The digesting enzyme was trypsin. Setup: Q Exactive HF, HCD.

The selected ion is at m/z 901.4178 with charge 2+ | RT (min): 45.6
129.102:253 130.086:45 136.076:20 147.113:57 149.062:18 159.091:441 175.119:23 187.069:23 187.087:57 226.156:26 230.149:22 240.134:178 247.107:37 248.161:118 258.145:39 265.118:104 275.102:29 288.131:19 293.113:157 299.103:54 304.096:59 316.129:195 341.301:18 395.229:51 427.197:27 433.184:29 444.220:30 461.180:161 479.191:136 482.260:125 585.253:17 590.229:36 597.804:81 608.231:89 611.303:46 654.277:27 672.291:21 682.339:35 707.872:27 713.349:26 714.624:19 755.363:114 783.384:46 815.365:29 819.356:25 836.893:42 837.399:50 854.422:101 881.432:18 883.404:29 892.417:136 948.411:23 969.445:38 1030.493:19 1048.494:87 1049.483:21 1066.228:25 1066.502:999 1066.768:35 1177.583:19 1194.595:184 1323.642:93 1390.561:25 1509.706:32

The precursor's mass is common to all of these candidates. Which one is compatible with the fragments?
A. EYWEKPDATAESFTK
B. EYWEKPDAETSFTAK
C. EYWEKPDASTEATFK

A = EYWEKPDATAESFTK. b and y ions matched: 20 for A, 15 for B and 16 for C.

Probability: 99%
Annotation:
mz,ion
129.102,y1-H2O
130.086,y1-NH3
136.076,imm. Y
147.113,y1
159.091,imm. W
187.069,int. DA
226.156,int. KP
230.149,y2-H2O
240.134,int. EK-H2O
248.161,y2
258.145,int. EK
265.118,a2
275.102,b2-H2O
288.131,int. WE-CO
293.113,b2
316.129,int. WE
395.229,y3
444.220,int. WEK
461.180,b3-H2O
479.191,b3
482.260,y4
585.253,int. PDATAE
590.229,b4-H2O
597.804,y11^2+
608.231,b4
611.303,y5
682.339,y6
755.363,y13^2+
783.384,y7
815.365,b6-H2O
819.356,b14-H2O^2+
836.893,y14^2+
837.399,y8-NH3
854.422,y8
892.417,prec-H2O^2+
948.411,b7
969.445,y9
1048.494,y10-H2O
1049.483,y10-NH3
1066.502,y10
1177.583,y11-NH3
1194.595,y11
1323.642,y12
1390.561,b12-NH3
1509.706,y13